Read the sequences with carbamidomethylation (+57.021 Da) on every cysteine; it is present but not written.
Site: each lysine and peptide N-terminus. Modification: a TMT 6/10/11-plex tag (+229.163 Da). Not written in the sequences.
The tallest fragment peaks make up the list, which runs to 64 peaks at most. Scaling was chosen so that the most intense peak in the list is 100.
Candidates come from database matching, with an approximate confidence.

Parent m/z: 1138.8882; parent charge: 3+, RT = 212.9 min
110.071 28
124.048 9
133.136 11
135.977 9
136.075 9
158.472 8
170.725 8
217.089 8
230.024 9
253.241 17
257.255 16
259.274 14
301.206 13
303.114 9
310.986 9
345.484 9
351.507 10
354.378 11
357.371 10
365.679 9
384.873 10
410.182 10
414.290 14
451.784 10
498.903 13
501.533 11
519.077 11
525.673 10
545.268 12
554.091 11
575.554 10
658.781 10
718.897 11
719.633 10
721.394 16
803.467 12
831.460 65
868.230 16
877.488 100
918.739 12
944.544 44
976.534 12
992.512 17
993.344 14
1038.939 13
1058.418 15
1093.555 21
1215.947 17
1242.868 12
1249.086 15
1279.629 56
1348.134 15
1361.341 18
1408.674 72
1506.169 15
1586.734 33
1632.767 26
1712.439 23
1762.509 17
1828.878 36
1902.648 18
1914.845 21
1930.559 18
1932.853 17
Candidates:
* AITMGQLYGCFDPVSHEWTDGVLANTFR (strong, 90%)
PTMs: only the fixed ones; Monoisotopic mass: 3413.6376 Da; Mass error: +1.5 ppm; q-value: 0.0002; Neutral mass: 3413.643 Da; Residues the ladder does not order: T3-Q6, Y8-D12, P13-V14, S15-H16, G21-V22, L23-R28
Peak annotations:
- imm. H, 110.07
- imm. Y, 136.08
- b_1, 301.21
- b_2, 414.29
- y_6, 721.39
- b_6, 831.46
- y_8, 877.49
- b_7, 944.54
- y_9, 992.51
- y_10, 1093.56
- y_11, 1279.63
- y_23-NH3²⁺, 1348.13
- y_12, 1408.67
- b_12, 1586.73
- y_14, 1632.77
- y_16, 1828.88

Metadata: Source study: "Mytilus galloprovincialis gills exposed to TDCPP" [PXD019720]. The sample comes from Mytilus galloprovincialis. Conditions of this sample: run type: fraction series; material: gills; mixed conditions: control, solvent control (acetone) and TDCPP 10 µg/L at 7 and 28 days; extract: high pH reversed-phase peptide fraction; fraction: fraction 7. The proteins had been digested by trypsin. Spectra from LTQ Orbitrap Elite.